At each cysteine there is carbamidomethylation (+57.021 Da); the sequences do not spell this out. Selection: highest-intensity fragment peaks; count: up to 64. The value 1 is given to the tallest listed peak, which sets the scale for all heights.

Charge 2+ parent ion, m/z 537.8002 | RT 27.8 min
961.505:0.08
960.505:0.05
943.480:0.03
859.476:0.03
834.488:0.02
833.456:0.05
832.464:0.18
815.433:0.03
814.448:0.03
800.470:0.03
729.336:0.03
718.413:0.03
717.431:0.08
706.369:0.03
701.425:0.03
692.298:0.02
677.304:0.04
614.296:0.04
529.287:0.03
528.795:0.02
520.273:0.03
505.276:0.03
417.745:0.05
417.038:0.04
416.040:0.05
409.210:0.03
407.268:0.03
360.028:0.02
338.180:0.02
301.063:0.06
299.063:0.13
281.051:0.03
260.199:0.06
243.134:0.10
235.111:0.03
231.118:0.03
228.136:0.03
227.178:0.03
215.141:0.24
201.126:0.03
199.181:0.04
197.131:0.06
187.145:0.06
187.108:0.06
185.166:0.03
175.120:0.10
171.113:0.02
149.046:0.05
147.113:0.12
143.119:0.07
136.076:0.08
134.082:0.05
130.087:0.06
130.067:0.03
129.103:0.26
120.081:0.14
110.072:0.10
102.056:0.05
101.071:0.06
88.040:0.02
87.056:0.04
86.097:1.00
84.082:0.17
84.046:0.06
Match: LEDGPK[Formyl]FLK
Reliability: good, 90%
Modifications: formylation on K6; Mass error: +9.4 ppm; Intensity explained: 59%; Cleavages seen: 6 of 8; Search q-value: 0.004; Stretches of unproven order: G4-K6
Marked peaks: 84.046 -> imm. E-H2O, 84.082 -> imm. K-NH3, 86.097 -> imm. L/I, 88.040 -> imm. D, 102.056 -> imm. E, 120.081 -> imm. F, 129.103 -> y_1-H2O, 130.087 -> y_1-NH3, 147.113 -> y_1, 215.141 -> a_2, 243.134 -> b_2, 260.199 -> y_2, 407.268 -> y_3, 528.795 -> precursor-H2O 2+, 529.287 -> precursor-NH3 2+, 717.431 -> y_6, 814.448 -> y_7-H2O, 815.433 -> y_7-NH3, 832.464 -> y_7, 943.480 -> y_8-H2O, 961.505 -> y_8

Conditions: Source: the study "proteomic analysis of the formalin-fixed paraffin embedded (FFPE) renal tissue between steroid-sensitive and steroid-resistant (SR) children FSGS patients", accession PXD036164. Taxonomy: Homo sapiens. Recorded for this sample: material: kidney biopsy, formalin-fixed paraffin-embedded; clinical group: focal segmental glomerulosclerosis (children). Digested with trypsin. Acquisition: HCD on Q Exactive HF.